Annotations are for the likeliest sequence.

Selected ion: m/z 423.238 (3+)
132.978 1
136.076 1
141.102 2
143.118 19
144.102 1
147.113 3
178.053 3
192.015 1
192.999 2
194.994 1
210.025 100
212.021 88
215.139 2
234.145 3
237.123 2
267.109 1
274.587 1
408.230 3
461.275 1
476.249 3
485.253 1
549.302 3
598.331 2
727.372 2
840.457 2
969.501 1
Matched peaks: 141.102 -> b2-H2O^2+; 143.118 -> a1; 147.113 -> y1; 234.145 -> y2; 461.275 -> y4; 476.249 -> y8-H2O^2+; 485.253 -> y8^2+; 549.302 -> y9^2+; 598.331 -> y5; 727.372 -> y6; 840.457 -> y7; 969.501 -> y8
Interpretation: (+57.02)-LKEIEHNLSK - 60%; else LK(+57.02)EIEHNLSK - 10%
Too few site-determining ions to place the modification firmly.
Precursor neutral mass: 1266.692 Da

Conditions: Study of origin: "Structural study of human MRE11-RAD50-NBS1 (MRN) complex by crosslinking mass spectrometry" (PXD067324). In terms of species, the sample is from Homo sapiens. The peptides come from proteins digested with trypsin. Acquired on Orbitrap Exploris 480. The software merged each recognised isotope cluster into one peak at charge 1.